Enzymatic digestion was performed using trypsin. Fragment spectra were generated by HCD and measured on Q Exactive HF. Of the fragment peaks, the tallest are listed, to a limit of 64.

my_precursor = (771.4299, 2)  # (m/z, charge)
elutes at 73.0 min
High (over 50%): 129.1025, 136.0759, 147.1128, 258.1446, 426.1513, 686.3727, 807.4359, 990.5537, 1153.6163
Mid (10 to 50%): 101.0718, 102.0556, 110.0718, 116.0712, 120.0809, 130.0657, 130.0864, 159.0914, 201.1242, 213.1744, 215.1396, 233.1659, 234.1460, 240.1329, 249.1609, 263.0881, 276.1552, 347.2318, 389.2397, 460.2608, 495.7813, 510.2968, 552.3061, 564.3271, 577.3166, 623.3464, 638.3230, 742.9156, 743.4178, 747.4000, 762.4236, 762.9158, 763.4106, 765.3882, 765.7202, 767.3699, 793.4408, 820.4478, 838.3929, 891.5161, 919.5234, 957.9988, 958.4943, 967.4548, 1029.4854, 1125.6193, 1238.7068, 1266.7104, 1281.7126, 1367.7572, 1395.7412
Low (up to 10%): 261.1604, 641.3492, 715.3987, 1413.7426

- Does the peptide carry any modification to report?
  None.

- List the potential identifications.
  IFFRAGQVAYLEK
How sure: 99%

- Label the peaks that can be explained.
  imm Q: 101.07
imm E: 102.06
imm F: 120.08
y1-H2O: 129.10
y1-NH3: 130.09
imm Y: 136.08
y1: 147.11
a2: 233.17
y2-H2O: 258.14
b2: 261.16
y2: 276.16
y3: 389.24
b8++: 460.26
b9++: 495.78
y4: 552.31
b4: 564.33
b10++: 577.32
y5: 623.35
y11++: 641.35
precursor-H2O++: 762.42
precursor-NH3++: 762.92
precursor-NH3++ isotope: 763.41
b7: 820.45
a8: 891.52
b8: 919.52
b9: 990.55
a10: 1125.62
b10: 1153.62
a11: 1238.71
b11: 1266.71
y11: 1281.71
a12: 1367.76
b12: 1395.74

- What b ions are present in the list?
  b2, b4, b7, b8, b9, b10, b11 and b12.